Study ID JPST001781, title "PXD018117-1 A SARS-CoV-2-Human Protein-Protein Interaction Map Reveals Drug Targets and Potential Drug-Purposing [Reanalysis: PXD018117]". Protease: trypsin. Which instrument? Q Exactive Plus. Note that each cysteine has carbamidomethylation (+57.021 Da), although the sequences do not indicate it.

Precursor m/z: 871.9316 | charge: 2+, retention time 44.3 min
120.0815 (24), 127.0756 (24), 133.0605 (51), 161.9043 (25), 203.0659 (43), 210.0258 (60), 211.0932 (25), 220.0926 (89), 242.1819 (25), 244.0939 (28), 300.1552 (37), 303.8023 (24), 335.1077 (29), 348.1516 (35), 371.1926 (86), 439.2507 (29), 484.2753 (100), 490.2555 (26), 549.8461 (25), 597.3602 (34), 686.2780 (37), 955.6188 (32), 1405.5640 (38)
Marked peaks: y1 (133.0605); y2 (220.0926); y3 (348.1516); b3 (300.1552); b4 (371.1926); b5 (484.2753); b6 (597.3602); y2-NH3 (203.0659); internal-NE (244.0939)
Putative peptide: IADALINEAQQDLQSN (45%); IADALLNEAQQDLQSN (45%)
The I/L forms fit the peaks equally well.